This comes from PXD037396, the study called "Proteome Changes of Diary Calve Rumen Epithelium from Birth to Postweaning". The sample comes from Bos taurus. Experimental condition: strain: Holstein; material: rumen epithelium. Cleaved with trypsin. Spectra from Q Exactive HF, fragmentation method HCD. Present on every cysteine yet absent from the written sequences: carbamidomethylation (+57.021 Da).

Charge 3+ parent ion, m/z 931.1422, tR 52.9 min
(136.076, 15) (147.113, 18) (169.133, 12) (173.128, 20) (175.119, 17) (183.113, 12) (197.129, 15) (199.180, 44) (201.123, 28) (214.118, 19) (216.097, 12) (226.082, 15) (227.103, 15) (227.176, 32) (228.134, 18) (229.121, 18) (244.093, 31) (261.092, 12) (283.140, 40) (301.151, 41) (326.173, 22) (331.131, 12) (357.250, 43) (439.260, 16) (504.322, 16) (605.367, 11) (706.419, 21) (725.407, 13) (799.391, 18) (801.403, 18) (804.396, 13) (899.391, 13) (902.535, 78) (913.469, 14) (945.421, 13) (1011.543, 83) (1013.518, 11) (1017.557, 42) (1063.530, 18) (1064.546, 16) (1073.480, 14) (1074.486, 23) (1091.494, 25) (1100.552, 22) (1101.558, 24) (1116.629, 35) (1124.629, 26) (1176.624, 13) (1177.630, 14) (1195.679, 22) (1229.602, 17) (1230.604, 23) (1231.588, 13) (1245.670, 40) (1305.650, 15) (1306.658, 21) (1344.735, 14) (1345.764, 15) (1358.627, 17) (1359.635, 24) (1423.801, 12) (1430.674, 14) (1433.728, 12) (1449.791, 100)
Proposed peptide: IIYNNADGTEINEVEVDPVTTFPLK, probability 99%
Modifications: none; Molecular formula: C125H195N29O43; Mass error: +3.0 ppm; Matched intensity: 36%; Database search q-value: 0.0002; Measured neutral mass: 2790.405 Da; Order not shown by the fragments: Y3-D7, G8-E10, I11-E13, P18-V19, P23-L24
Peak labels:
902.54	y8
199.18	a2
357.25	y3
1017.56	y9
1245.67	y11
1116.63	y10
227.18	b2
244.09	int(ADG)
1091.49	b10
1074.49	b10-NH3
706.42	y6
147.11	y1
504.32	y4
136.08	imm. Y
1344.74	y12
1073.48	b10-H2O
804.40	b7
945.42	b9-NH3
605.37	y5
Likely also present: MEGNAEESTLFCFAVR, 2+, precursor 930.92. Ions: y1 175.12, b2 261.09, y6 799.39, y8 1013.52, y9 1100.55, y10 1229.60